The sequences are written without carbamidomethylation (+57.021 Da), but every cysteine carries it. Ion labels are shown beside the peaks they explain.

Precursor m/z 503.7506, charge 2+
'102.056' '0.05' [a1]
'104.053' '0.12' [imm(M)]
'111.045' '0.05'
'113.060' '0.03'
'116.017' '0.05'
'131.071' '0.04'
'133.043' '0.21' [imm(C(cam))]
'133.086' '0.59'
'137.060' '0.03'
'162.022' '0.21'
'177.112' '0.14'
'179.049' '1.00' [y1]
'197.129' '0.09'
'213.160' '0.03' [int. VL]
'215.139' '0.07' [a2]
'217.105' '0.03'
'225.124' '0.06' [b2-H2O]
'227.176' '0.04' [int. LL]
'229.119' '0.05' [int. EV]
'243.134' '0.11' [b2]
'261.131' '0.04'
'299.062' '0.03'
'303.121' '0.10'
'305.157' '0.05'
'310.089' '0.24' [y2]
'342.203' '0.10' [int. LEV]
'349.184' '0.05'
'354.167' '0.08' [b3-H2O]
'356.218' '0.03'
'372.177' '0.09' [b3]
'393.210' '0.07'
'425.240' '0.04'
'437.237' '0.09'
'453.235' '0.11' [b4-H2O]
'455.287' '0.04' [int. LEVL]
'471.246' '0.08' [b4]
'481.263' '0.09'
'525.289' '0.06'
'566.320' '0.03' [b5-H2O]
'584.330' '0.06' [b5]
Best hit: ELEVLLMC
Confidence in the match: 0.99
PTMs: only the fixed ones | Monoisotopic mass: 1005.4875 Da | Matched intensity: 57% | Bond coverage: 6 of 7 | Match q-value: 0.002 | Protein match: Large ribosomal subunit protein eL32 (Rpl32, P62911) | Species: Mus musculus | Order not shown by the fragments: E1-L2

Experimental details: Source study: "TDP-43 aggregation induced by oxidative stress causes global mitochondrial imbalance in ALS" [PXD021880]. Sample: Mus musculus. The protein sample was treated with trypsin for digestion. Spectra from Q Exactive HF. The peak lists were processed by MaxQuant, which moves fragments of known charge to their 1+ m/z.